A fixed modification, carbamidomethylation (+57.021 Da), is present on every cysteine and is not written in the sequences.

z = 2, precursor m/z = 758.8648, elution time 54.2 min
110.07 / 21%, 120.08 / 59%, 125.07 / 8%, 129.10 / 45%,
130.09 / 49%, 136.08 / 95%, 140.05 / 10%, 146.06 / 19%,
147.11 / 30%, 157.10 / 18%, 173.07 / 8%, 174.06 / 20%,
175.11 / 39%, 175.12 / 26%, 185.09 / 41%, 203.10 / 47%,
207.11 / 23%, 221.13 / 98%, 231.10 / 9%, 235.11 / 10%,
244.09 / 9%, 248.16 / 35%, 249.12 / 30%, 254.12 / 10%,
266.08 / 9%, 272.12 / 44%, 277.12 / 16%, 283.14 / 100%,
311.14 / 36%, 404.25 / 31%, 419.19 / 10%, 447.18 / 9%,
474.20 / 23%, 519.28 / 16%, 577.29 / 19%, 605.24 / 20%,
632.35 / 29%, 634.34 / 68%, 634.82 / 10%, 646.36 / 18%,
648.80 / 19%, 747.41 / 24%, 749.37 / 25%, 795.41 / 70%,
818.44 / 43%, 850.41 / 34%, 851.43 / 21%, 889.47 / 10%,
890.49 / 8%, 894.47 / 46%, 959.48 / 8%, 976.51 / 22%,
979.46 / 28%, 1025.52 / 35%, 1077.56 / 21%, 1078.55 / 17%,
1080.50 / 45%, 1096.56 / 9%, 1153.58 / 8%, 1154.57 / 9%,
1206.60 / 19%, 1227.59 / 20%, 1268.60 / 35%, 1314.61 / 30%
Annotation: 147.11 [y(1) +K]; 248.16 [y(2) +T]; 646.36 [y(6)]; 747.41 [y(7) +T]; 818.44 [y(8) +A]; 889.47 [y(9) +A]; 976.51 [y(10) +S]; 1077.56 [y(11) +T]; 1206.60 [y(12) +E]; 311.14 [b(2) +YF]; 129.10 [y(1)-H2O]; 130.09 [y(1)-NH3]; 959.48 [y(10)-NH3]; 283.14 [a(2)]; 120.08 [imm F]; 136.08 [imm Y]
Candidates:
  YFETSAATGQNVTK 0.99
Monoisotopic mass: 1515.7205 Da; Precursor mass error: -3.6 ppm; Share of listed intensity explained: 34%; Cleavages seen: 9 of 13; Precursor neutral mass: 1515.715 Da; Order taken from the database: Y1-F2, G9-V12
Apparently also in the isolation window: TFDGAMVYSQNKR (2+, m/z 758.86): 175.12 [y(1)]; 249.12 [b(2)]; 632.35 [y(5)]; 795.41 [y(6)]; 1025.52 [y(8)]; 1096.56 [y(9)]; 1153.58 [y(10)]; 1268.60 [y(11)]

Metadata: The sample material stems from Nematostella vectensis. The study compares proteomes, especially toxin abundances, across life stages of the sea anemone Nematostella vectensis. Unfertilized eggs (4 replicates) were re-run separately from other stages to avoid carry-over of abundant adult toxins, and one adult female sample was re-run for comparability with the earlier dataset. The protease used was trypsin. MS2 spectra: HCD, acquired on Q Exactive.